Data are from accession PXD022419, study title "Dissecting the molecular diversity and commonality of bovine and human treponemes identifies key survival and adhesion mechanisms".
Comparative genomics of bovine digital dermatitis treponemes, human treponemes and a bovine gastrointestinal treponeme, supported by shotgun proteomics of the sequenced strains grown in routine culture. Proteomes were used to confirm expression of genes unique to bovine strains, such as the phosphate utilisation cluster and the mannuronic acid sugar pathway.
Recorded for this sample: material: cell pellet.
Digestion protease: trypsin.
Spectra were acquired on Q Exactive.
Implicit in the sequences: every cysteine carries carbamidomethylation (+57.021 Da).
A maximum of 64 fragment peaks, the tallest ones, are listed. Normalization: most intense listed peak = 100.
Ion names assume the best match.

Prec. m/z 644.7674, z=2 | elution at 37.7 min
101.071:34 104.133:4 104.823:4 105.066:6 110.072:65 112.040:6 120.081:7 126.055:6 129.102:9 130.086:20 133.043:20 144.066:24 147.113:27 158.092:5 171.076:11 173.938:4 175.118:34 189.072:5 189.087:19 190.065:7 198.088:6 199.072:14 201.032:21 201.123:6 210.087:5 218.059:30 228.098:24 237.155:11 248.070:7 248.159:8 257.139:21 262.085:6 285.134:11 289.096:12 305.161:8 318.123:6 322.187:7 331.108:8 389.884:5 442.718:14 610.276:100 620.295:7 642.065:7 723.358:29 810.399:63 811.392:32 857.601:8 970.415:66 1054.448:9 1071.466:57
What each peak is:
175.12	y1+ +R
322.19	y2+ +F
610.28	y5+ +GCA
723.36	y6+ +I
970.42	y8+ +CS
1071.47	y9+ +T
218.06	b2+ +GC
158.09	y1-NH3+
305.16	y2-NH3+
1054.45	y9-NH3+
190.07	a2+
201.12	internal SI
248.07	internal CS
262.09	internal CT
289.10	internal GCA
120.08	F immonium
133.04	C(cam) immonium
Top candidate: GCTCSIGCAFR
Confidence: 0.99
Mods: only the fixed ones | Formula: C50H81N17O17S3 | Calculated mass: 1287.5158 Da | Precursor mass error: +3.4 ppm | Bond coverage: 6 of 10 | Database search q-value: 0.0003 | Order not fixed by the main ion series: G1-C2, C4-S5, G7-A9